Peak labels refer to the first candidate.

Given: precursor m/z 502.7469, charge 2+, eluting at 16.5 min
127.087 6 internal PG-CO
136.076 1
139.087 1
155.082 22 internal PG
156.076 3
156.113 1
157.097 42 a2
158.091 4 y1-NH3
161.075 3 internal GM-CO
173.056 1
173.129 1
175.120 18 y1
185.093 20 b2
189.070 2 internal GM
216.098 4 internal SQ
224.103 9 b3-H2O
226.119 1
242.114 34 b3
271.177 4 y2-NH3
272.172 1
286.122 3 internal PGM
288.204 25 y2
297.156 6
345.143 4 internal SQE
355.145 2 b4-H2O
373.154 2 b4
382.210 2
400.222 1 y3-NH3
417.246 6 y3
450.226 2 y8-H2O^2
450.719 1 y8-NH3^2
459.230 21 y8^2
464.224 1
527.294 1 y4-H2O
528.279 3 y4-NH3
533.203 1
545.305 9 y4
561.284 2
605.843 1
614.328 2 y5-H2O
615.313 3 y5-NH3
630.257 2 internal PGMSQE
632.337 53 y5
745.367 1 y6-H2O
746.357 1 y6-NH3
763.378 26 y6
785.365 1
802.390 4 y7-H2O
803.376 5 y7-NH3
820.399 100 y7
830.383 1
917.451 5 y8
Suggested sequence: SPGMSQELR, high, 99%
Molecular formula: C40H69N13O15S; Share of listed intensity explained: 94%; Backbone bonds with an ion: 8 of 8; From protein: Transcriptional coactivator YAP1 (YAP1, P46937); Precursor neutral mass: 1003.479 Da; Cleavage: one end was not made by the enzyme; Order not fixed by the main ion series: none

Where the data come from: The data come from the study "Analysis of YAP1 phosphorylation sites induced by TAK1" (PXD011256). Source species: Homo sapiens. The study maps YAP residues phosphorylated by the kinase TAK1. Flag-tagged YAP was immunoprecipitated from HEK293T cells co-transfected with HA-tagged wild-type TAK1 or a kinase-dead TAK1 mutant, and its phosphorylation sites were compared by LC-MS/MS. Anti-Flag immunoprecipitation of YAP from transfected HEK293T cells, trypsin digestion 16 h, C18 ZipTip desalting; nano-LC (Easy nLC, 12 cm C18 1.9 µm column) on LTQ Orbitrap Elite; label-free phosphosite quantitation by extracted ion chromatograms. Sample conditions: strain: HEK293T; material: cells; genotype: Flag-YAP with HA-TAK1 overexpression; extract: anti-Flag immunoprecipitate (YAP). Peptides were generated by digestion with trypsin. MS instrument: LTQ Orbitrap Elite | fragmentation: HCD.